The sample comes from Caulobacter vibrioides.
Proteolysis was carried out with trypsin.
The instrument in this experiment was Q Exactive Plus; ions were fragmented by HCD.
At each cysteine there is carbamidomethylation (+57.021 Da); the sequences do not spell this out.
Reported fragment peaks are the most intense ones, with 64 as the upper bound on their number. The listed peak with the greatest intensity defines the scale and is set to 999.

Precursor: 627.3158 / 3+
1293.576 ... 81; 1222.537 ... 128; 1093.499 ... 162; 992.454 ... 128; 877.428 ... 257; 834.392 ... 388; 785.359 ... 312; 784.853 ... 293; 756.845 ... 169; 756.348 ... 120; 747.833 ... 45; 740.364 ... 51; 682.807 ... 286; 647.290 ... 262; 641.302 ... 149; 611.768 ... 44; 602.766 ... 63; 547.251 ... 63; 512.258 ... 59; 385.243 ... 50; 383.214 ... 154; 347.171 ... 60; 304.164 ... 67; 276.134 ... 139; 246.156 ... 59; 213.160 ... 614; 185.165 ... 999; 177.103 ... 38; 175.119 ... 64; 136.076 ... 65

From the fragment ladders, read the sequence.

The precursor ion (m/z 627.3158, charge 3+) has a neutral mass of 1878.926 Da.

With water plus a proton (19.018) as the starting point, the y ladder from the C-terminus reads:
y1 175.119: +156.101 = R
y2 246.156: +71.037 = A
y3 383.214: +137.058 = H
y4 512.258: +129.044 = E
y5 641.302: +129.044 = E
y6 740.364: +99.062 = V
y7 877.428: +137.064 = H
y8 992.454: +115.026 = D
y9 1093.499: +101.045 = T
y10 1222.537: +129.038 = E
y11 1293.576: +71.039 = A
MH+ - last y ion: 586.36 = an unassigned stretch

Result: [586.36]AETDHVEEHAR, incomplete where a mass is shown.

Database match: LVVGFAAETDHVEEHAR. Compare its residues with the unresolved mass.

LVVGFA weighs 586.348, for the gap of 586.36.
Whole peptide: calculated 1878.922 Da, measured 1878.926.

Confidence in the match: 0.99
Marked peaks:
mz,ion
175.119,y1+
185.165,a2+
213.160,b2+
246.156,y2+
276.134,internal-GFA
304.164,internal-VGF
347.171,internal-GFAA
383.214,y3+
512.258,y4+
547.251,y9++
602.766,y10-H2O++
611.768,y10++
641.302,y5+
647.290,y11++
682.807,y12++
740.364,y6+
747.833,y13-NH3++
756.348,y13++
756.845,y13++ isotope
784.853,y14++
785.359,y14++ isotope
834.392,y15++
877.428,y7+
992.454,y8+
1093.499,y9+
1222.537,y10+
1293.576,y11+